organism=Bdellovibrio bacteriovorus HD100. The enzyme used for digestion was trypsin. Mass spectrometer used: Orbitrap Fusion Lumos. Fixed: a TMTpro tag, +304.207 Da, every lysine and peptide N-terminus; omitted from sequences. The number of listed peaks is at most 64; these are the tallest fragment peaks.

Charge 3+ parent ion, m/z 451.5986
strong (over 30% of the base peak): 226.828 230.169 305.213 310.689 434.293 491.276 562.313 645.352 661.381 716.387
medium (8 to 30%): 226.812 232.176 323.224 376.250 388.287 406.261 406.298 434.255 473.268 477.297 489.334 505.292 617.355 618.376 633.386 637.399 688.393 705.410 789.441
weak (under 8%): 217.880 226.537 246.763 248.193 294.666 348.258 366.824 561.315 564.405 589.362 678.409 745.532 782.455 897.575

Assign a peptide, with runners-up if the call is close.
EGPGAWK
Estimated confidence: 90%
Alternatives: -

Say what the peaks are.
whole tag (305.21), y2-NH3^2+ (310.69), a1 (406.26), b1 (434.26), y1-NH3 (434.29), b2-H2O (473.27), b2 (491.28), a4 (617.36), y2 (637.40), b4 (645.35), a5 (688.39), b5 (716.39)

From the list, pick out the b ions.
b1, b2, b4 and b5.